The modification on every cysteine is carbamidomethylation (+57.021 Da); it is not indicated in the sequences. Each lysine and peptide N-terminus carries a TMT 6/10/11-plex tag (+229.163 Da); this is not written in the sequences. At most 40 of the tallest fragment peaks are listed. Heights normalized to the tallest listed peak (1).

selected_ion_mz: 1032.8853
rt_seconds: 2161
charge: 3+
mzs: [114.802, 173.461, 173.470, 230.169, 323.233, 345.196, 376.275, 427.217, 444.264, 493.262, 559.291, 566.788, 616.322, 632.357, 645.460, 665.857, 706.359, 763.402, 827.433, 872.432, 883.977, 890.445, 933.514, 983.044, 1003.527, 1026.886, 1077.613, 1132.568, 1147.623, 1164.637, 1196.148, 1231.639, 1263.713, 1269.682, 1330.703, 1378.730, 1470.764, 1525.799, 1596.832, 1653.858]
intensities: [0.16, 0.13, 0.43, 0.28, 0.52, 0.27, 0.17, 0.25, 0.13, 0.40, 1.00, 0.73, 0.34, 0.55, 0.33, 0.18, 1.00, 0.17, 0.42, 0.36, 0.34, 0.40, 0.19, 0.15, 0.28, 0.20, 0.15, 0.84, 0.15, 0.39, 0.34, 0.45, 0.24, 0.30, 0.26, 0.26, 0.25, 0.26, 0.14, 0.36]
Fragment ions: y1 (376.275), y3 (645.460), y3^2 (323.233), y7 (1077.613), y8 (1164.637), y9 (1263.713), y9^2 (632.357), y10 (1378.730), y11 (1525.799), y11^2 (763.402), y12 (1596.832), y13 (1653.858), y13^2 (827.433), y14^2 (883.977), y15^2 (933.514), y16^2 (983.044), y19^2 (1147.623), y20^2 (1196.148), y21^2 (1269.682), b1 (345.196), b2 (444.264), b3 (559.291), b4 (706.359), b6 (890.445), b7 (1003.527), b8 (1132.568), b9 (1231.639), b10 (1330.703), b6-H2O (872.432), parent-H2O^3 (1026.886), PSLE internal (427.217), whole tag (230.169)
Call: DVDFPSLEVVLGAFDVSSTEDIRK - secure, 99%
Theoretical neutral mass: 3095.6432 Da
Share of listed intensity explained: 81%
Bond coverage: 19 of 23
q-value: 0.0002
Protein match: Putative cell wall protein (CTHT_0063570, G0SEF6)
Position in protein: 300-323
Protein's organism: Chaetomium thermophilum
Precursor neutral mass: 3095.634 Da
Residues the ladder does not order: S18-D21, I22-R23

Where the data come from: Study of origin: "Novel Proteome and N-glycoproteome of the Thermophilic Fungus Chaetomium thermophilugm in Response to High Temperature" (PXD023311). The specimen is from Thermochaetoides thermophila. Sample conditions: strain: CGMCC 3.17990; material: mycelium; medium: CCM medium; time: 3 days growth; temperature: 30, 50 and 55 °C mixed in one TMT set; fraction: 3. Proteolytic enzyme: trypsin. Acquisition details: instrument Q Exactive Plus, fragmentation HCD.